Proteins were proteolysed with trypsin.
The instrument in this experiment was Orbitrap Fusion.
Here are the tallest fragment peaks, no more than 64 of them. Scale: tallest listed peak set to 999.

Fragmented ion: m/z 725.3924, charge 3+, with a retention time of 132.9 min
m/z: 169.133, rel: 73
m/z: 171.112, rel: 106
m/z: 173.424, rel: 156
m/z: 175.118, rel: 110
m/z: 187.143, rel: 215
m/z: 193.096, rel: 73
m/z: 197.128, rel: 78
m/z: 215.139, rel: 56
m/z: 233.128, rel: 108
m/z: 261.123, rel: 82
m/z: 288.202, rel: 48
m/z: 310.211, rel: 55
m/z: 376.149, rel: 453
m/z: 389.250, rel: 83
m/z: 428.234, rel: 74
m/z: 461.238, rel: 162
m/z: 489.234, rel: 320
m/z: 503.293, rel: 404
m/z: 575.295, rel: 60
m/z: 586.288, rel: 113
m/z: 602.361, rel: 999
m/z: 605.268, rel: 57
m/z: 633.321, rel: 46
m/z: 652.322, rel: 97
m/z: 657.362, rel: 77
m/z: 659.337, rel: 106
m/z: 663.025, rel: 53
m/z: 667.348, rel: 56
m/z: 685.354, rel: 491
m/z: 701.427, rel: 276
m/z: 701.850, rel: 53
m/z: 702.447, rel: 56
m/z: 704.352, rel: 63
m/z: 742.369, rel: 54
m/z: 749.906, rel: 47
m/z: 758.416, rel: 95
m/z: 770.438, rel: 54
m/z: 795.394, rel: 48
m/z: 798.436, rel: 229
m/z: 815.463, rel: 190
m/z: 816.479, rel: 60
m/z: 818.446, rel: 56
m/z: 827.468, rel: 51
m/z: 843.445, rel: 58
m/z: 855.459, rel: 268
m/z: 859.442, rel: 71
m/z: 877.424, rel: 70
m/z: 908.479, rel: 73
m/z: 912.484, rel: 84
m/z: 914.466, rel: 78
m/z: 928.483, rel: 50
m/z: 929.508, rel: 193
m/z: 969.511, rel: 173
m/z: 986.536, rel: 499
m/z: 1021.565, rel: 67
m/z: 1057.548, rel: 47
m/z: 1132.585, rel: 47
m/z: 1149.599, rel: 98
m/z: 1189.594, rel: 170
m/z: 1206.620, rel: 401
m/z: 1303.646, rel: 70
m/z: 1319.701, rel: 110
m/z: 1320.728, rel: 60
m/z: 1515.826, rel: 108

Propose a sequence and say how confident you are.
AVPYDLPVIGYGNNVVNTLR
Match confidence: 99%

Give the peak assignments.
int(VP-CO) at 169.133, b2 at 171.112, y1 at 175.118, int(TL-CO) at 187.143, int(VP) at 197.128, int(TL) at 215.139, int(PY-CO) at 233.128, int(PY) at 261.123, y2 at 288.202, int(LPV) at 310.211, int(PYD) at 376.149, y3 at 389.250, int(PYDL) at 489.234, y4 at 503.293, y10 2+ at 575.295, int(PYDLP) at 586.288, y5 at 602.361, b6 at 659.337, int(PYDLPV) at 685.354, y6 at 701.427, y14-NH3 2+ at 749.906, y14 2+ at 758.416, y7-NH3 at 798.436, y7 at 815.463, a8 at 827.468, b8 at 855.459, y8-NH3 at 912.484, y8 at 929.508, y9-NH3 at 969.511, y9 at 986.536, y10-NH3 at 1132.585, y10 at 1149.599, y11-NH3 at 1189.594, y11 at 1206.620, y12 at 1319.701, y14 at 1515.826

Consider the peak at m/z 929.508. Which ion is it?
The ion y8 gives the peak at m/z 929.508; it corresponds to the last 8 residues (NNVVNTLR), charge 1+.

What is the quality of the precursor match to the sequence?
From the calculated m/z, 725.3917, an error of +1.0 ppm follows.

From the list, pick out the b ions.
b2, b6 and b8.